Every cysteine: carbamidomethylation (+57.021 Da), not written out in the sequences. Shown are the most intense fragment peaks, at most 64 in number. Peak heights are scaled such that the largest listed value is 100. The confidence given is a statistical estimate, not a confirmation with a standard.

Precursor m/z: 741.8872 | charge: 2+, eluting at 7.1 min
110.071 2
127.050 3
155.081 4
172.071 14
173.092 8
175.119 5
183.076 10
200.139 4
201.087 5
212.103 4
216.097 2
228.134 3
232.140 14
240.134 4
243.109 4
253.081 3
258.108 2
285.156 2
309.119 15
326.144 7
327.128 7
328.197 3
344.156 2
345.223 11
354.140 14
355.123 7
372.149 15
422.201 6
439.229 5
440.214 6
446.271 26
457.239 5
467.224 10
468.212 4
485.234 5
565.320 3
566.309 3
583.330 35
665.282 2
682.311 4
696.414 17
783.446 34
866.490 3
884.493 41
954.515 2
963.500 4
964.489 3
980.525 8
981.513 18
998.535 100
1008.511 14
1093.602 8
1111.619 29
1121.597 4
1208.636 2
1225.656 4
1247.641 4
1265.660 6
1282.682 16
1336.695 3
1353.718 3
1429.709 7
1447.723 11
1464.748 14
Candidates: {"EAGNINTSLHTLGR": "99%"}
Modifications: none
Molecular formula: C61H103N21O22
Theoretical neutral mass: 1481.7587 Da
Cleavages seen: 13 of 13
Neutral mass: 1481.760 Da
Explained peaks: 110.071 = imm. H, 172.071 = int GN, 173.092 = a2, 175.119 = y1, 183.076 = b2-H2O, 200.139 = int NI-CO, 201.087 = b2, 216.097 = int NT, 228.134 = int NI, 232.140 = y2, 243.109 = int AGN, 258.108 = b3, 285.156 = int GNI, 328.197 = y3-NH3, 344.156 = a4, 345.223 = y3, 354.140 = b4-H2O, 355.123 = b4-NH3, 372.149 = b4, 439.229 = int TSLH, 446.271 = y4, 457.239 = a5, 467.224 = b5-H2O, 468.212 = b5-NH3, 485.234 = b5, 565.320 = y5-H2O, 566.309 = y5-NH3, 583.330 = y5, 682.311 = b7-H2O, 696.414 = y6, 783.446 = y7, 866.490 = y8-H2O, 884.493 = y8, 980.525 = y9-H2O, 981.513 = y9-NH3, 998.535 = y9, 1093.602 = y10-H2O, 1111.619 = y10, 1208.636 = y11-NH3, 1225.656 = y11, 1265.660 = y12-NH3, 1282.682 = y12, 1336.695 = y13-NH3, 1353.718 = y13

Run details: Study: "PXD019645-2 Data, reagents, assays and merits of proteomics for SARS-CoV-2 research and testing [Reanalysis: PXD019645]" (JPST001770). The digest was prepared with trypsin. Note that the instrument was Orbitrap Fusion Lumos.